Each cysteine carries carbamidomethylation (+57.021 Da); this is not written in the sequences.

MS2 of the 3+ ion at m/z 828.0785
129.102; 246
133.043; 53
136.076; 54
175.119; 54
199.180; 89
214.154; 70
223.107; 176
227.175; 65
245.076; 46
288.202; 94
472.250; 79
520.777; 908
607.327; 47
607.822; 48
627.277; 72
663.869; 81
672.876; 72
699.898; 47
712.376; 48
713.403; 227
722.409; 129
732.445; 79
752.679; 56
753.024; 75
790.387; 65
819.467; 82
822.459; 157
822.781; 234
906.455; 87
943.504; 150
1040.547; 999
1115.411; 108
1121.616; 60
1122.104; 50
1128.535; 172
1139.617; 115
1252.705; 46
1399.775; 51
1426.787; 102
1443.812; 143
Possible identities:
1. ILAEDEPEKYQSHFSEYIKR (0.60)
Precursor neutral mass: 2481.214 Da
Peaks accounted for: y1 175.12; y14^2 906.46; y18^2 1128.54; y19^3 790.39; b2 227.18; a2 199.18; immonium Y 136.08

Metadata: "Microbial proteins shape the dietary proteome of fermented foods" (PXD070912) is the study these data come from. Sample details: material: tempeh; extract: SDS lysate, S-Trap tryptic peptides. The digestion used trypsin. Setup: Orbitrap Exploris 480, HCD.